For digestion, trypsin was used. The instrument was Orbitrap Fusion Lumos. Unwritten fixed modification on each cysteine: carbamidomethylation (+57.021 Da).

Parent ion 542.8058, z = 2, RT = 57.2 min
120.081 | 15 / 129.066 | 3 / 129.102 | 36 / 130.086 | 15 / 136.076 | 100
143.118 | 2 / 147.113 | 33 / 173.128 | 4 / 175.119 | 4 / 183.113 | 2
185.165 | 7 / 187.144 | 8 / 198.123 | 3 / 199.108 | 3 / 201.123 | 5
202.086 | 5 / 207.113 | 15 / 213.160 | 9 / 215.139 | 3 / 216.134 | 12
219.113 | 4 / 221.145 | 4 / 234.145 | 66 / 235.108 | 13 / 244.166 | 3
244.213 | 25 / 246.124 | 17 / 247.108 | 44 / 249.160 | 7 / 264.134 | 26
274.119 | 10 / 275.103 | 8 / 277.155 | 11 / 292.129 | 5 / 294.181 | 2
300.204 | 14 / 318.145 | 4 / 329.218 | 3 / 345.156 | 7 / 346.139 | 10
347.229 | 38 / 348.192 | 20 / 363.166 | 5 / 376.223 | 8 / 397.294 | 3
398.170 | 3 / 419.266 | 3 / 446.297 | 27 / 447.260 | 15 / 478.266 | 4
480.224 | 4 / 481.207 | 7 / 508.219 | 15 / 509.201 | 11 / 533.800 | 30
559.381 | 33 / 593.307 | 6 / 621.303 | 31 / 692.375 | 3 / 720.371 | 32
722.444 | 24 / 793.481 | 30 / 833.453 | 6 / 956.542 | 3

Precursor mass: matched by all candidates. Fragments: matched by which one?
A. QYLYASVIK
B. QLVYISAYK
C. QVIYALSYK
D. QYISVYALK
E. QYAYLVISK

Final answer: E, QYAYLVISK. The b and y ion matches total 5 for A, 2 for B, 2 for C, 4 for D and 10 for E.

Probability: 99%
Assignments:
- y1, 147.113
- y2, 234.145
- y3, 347.229
- y4, 446.297
- y5, 559.381
- y6, 722.444
- y7, 793.481
- y8, 956.542
- b2, 292.129
- b3, 363.166
- y1-H2O, 129.102
- y1-NH3, 130.086
- y2-H2O, 216.134
- y3-H2O, 329.218
- y4-NH3 2+, 215.139
- b2-H2O, 274.119
- b2-NH3, 275.103
- b3-H2O, 345.156
- b3-NH3, 346.139
- b4-H2O, 508.219
- b4-NH3, 509.201
- b5-H2O, 621.303
- b6-H2O, 720.371
- b7-H2O, 833.453
- a2, 264.134
- parent-H2O 2+, 533.800
- internal IS-CO, 173.128
- internal IS-H2O, 183.113
- internal LV-CO, 185.165
- internal IS, 201.123
- internal YA-CO, 207.113
- internal LV, 213.160
- internal YA, 235.108
- internal YL-CO, 249.160
- internal YL, 277.155
- internal AYL, 348.192
- internal YLV, 376.223
- internal YAY, 398.170
- internal AYLV, 447.260
- immonium Y, 136.076